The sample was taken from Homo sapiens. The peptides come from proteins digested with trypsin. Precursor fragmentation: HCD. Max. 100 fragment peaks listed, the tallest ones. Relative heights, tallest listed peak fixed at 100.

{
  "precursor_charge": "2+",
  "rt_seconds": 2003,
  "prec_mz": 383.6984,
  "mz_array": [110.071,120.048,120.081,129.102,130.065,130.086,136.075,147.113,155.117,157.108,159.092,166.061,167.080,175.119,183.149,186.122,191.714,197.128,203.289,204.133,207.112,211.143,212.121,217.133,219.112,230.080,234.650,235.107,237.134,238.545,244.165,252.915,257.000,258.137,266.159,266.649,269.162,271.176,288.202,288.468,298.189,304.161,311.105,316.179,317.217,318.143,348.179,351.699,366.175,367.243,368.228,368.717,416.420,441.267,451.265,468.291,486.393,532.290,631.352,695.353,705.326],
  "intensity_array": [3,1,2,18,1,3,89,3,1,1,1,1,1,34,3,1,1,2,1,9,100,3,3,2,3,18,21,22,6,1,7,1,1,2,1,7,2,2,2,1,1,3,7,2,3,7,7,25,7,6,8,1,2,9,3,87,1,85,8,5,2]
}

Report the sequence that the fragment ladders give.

The precursor at m/z 383.6984 with charge 2+ has a neutral mass of 765.382 Da.

y-ion series, C-terminus onward, starting at 19.018 (water plus a proton):
y1 175.119: +156.101 = R
y2 288.202: +113.083 = L/I
y4 532.290: +244.088 = a mass that would fit D + E, or M(+15.99) + P
y5 695.353: +163.063 = Y
Subtracting the last y ion from MH+: 71.04 = A

That gives AY<244.088>LR; these steps do not settle the rest. Any L could be I.

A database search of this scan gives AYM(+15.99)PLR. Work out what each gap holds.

244.088 = M(+15.99)P (calculated 244.088)
The whole peptide comes to 765.384 Da, against 765.382 measured.

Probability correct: 85%
Explained peaks: 136.08: imm(Y) | 157.11: y1-H2O | 175.12: y1 | 183.15: int(PL-CO) | 207.11: a2 | 211.14: int(PL) | 234.65: y4-CH4SO²⁺ | 235.11: b2 | 258.14: y4-NH3²⁺ | 266.65: y4²⁺ | 271.18: y2-NH3 | 288.20: y2 | 311.11: int(YM(+15.99)) | 316.18: y5-CH4SO²⁺ | 318.14: b3-CH4SO | 348.18: y5²⁺ | 351.70: prec-CH4SO²⁺ | 367.24: y3-H2O | 368.23: y3-NH3 | 468.29: y4-CH4SO | 532.29: y4 | 631.35: y5-CH4SO | 695.35: y5